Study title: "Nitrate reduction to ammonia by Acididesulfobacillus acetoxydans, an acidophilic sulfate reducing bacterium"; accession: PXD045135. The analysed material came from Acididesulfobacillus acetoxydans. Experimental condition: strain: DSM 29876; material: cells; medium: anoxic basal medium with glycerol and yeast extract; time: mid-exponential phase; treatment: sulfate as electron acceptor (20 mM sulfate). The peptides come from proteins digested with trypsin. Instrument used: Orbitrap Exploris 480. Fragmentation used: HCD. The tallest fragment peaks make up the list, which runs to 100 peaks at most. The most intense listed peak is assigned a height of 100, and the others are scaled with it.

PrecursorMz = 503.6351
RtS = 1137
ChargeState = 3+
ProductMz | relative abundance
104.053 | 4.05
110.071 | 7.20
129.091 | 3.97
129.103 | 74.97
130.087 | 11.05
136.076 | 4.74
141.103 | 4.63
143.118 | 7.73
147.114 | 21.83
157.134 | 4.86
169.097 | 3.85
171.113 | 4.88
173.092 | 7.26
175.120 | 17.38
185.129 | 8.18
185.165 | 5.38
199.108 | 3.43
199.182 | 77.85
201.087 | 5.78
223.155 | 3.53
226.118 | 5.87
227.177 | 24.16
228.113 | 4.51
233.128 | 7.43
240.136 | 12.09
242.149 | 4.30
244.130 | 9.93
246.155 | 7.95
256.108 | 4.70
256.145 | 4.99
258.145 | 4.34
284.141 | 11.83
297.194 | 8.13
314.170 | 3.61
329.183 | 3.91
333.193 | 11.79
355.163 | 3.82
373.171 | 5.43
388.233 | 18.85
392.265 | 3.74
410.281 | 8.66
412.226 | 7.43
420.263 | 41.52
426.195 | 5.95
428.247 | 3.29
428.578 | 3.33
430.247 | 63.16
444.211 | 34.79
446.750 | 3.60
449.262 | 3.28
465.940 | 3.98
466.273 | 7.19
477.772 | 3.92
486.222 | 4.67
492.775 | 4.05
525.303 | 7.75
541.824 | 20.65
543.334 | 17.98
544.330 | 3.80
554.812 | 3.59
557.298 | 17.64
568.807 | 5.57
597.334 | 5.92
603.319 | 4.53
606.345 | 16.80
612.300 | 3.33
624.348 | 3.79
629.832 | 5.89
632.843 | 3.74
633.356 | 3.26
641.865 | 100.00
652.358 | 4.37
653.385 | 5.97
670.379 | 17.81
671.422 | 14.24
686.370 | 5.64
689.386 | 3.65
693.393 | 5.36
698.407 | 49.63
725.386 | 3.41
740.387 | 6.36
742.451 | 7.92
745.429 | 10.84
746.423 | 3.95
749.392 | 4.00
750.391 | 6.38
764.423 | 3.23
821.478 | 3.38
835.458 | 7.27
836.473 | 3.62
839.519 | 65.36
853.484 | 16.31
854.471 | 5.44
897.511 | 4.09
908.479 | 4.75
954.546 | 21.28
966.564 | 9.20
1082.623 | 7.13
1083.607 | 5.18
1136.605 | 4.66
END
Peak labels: 147.114 is y1; 333.193 is y2; 430.247 is y3; 543.334 is y4; 671.422 is y5; 839.519 is y7; 420.263 is y7^2+; 954.546 is y8; 477.772 is y8^2+; 541.824 is y9^2+; 606.345 is y10^2+; 641.865 is y11^2+; 428.247 is y11^3+; 698.407 is y12^2+; 465.940 is y12^3+; 227.177 is b2; 670.379 is b6; 966.564 is b9; 129.103 is y1-H2O; 130.087 is y1-NH3; 597.334 is y10-H2O^2+; 633.356 is y11-NH3^2+; 199.182 is a2; 141.103 is internal PA-CO; 157.134 is internal LA-CO; 169.097 is internal PA; 173.092 is internal AE-CO; 185.129 is internal LA; 201.087 is internal AE; 240.136 is internal EK-H2O; 244.130 is internal KD; 256.145 is internal PW-CO; 258.145 is internal EK; 284.141 is internal PW; 297.194 is internal PAK; 314.170 is internal LAE; 329.183 is internal AEK; 355.163 is internal EKD-H2O; 373.171 is internal EKD; 410.281 is internal PAKL; 444.211 is internal AEKD; 428.578 is y11^3+ isotope
Best candidate: ILAEKDPAKLPWK
Probability: 0.99
Competing matches: nothing close
Molecular formula: C72H117N17O18; Calculated monoisotopic mass: 1507.8762 Da; Mass error: +4.8 ppm; Explained intensity: 70%; Protein match: Glyceraldehyde-3-phosphate dehydrogenase (DEACI_2591, A0A8S0X5T8); Precursor neutral mass: 1507.883 Da; Order not shown by the fragments: P7-A8